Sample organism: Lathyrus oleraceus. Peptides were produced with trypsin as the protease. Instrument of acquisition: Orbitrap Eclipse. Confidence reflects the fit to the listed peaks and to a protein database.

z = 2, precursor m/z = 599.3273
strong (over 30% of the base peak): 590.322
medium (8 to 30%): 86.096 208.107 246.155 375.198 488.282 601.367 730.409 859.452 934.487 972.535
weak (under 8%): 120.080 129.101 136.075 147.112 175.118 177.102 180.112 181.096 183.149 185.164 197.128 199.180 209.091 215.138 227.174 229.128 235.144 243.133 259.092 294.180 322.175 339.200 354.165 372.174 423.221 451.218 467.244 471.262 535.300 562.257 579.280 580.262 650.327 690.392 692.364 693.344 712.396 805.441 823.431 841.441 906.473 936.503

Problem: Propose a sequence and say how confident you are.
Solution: QPIEEILEAR (confidence 0.99)

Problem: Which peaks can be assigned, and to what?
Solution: y1 (175.118); y2 (246.155); y3 (375.198); y4 (488.282); y5 (601.367); y6 (730.409); y7 (859.452); y8 (972.535); y9++ (535.300); b3 (339.200); y2-NH3 (229.128); y6-H2O (712.396); y7-H2O (841.441); b2-H2O (208.107); b2-NH3 (209.091); b3-NH3 (322.175); b4-NH3 (451.218); b5-H2O (579.280); b5-NH3 (580.262); b6-H2O (692.364); b6-NH3 (693.344); b7-H2O (805.441); b8-H2O (934.487); parent-H2O++ (590.322); internal IL-CO (199.180); internal IE-CO (215.138); internal IL (227.174); internal IE (243.133); internal EE (259.092); internal IEE-H2O (354.165); internal IEE (372.174); imm L/I (86.096)

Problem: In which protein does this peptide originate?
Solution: Thiol-disulfide oxidoreductase DCC (KIW84_053328, A0A9D4WQ57, Pisum sativum), residues 261 to 270.